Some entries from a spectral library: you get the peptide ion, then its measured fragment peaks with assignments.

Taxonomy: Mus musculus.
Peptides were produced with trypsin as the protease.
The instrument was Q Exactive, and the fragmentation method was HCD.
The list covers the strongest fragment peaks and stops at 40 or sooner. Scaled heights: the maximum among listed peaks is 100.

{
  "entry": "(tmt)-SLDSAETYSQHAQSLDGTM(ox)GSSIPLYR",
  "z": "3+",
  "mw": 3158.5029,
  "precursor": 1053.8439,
  "ms2": {"110.072": [100, "immonium H"], "545.314": [57, "b3"], "548.320": [54, "y4"], "832.426": [44, "b6"], "136.076": [37, "immonium Y"], "933.474": [31, "b7"], "1133.596": [29, "y11-CH4SO"], "230.171": [26, "intact tag"], "1311.630": [26, "b10"], "175.119": [24, "y1"], "915.463": [22, "b7-H2O"], "703.391": 20, "724.847": [20, "b11++"], "632.346": [18, "b4"], "531.293": [18, "y4-NH3"], "209.104": [18, "int(HA)"], "760.365": [15, "b12++"], "317.202": [13, "b1"], "1293.618": [13, "b10-H2O"], "949.512": 13, "1248.622": [12, "y12-CH4SO"], "702.850": 11, "1183.573": [11, "b9"], "1096.537": [11, "b8"], "892.491": [11, "y8"], "541.320": 10, "1448.738": [10, "y14-CH4SO"], "221.104": 10, "458.236": 10, "430.287": [10, "b2"], "319.152": 9, "824.898": [9, "b13++ isotope"], "1078.526": [9, "b8-H2O"], "975.525": [9, "y9-CH4SO"], "710.848": 9, "321.156": [8, "y2-NH3"], "467.241": 8, "859.408": 8, "824.394": [8, "b13++"], "675.388": 7}
}
How sure: firm